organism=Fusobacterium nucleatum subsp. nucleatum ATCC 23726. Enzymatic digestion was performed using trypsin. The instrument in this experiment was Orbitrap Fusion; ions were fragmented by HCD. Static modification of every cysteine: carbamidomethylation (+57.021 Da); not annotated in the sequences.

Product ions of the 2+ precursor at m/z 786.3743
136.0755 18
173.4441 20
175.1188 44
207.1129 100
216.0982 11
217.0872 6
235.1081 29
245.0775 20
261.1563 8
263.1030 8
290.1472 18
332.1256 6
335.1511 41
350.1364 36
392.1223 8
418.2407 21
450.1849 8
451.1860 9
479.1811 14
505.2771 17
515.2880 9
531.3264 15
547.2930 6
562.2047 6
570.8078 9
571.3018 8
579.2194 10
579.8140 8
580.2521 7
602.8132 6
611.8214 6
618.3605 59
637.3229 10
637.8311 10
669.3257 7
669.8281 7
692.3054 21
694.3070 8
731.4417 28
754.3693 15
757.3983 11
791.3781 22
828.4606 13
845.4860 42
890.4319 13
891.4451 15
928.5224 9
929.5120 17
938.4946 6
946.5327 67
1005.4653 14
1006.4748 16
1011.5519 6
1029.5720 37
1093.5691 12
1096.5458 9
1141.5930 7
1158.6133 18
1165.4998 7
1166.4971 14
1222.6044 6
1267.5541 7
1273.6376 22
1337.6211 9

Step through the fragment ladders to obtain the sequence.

The precursor ion at m/z 786.3743 carries charge 2+, so its neutral mass is 1570.734 Da.

Take water plus a proton (19.018) as the start and read the y series from the C-terminus:
y1 175.1188: +156.1010 = R
y2 290.1472: +115.0284 = D
y3 418.2407: +128.0935 = K
y4 531.3264: +113.0857 = L/I
y5 618.3605: +87.0341 = S
y6 731.4417: +113.0812 = L/I
y7 845.4860: +114.0443 = N
y8 946.5327: +101.0467 = T
y9 1093.5691: +147.0364 = M(+15.99)
y10 1222.6044: +129.0353 = E
y11 1337.6211: +115.0167 = D
Step from the last y ion to MH+: 234.12 = a gap that fits A + Y, or F + S, or H + P (order open)

b ions: N-terminus first, starting mass one proton (1.007):
b2 235.1081: +234.1008 = a gap that fits A + Y, or F + S, or H + P (order open)
b3 350.1364: +115.0283 = D
b4 479.1811: +129.0447 = E

Reading, N- to C-terminus: <gap 234.1008>DEM[+15.9949]TNLSLKDR (unresolved stretches are given as masses). L is written for L/I.

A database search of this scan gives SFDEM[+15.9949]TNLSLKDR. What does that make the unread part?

SF accounts for the 234.1008 gap (calc. 234.100).
The whole peptide comes to 1570.730 Da, against 1570.734 measured.

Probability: 0.99
Identified fragments: 175.1188 y1+, 207.1129 a2+, 216.0982 internal TN, 235.1081 b2+, 245.0775 internal DE, 263.1030 internal FD, 290.1472 y2+, 332.1256 b3-H2O+, 350.1364 b3+, 418.2407 y3+, 451.1860 a4+, 479.1811 b4+, 515.2880 y9-CH4SO++, 531.3264 y4+, 547.2930 y9++, 602.8132 y10-H2O++, 618.3605 y5+, 637.3229 y11-CH4SO++, 669.3257 y11++, 669.8281 y11++ iso1, 731.4417 y6+, 754.3693 precursor-CH4SO++, 828.4606 y7-NH3+, 845.4860 y7+, 928.5224 y8-H2O+, 929.5120 y8-NH3+, 946.5327 y8+, 1029.5720 y9-CH4SO+, 1093.5691 y9+, 1158.6133 y10-CH4SO+, 1222.6044 y10+, 1273.6376 y11-CH4SO+, 1337.6211 y11+
Likely also present: TSNTCDVVLEDCR [z=2] - 335.1511 y2+, 579.2194 y4+, 692.3054 y5+, 791.3781 y6+, 1005.4653 y8+, 1165.4998 y9+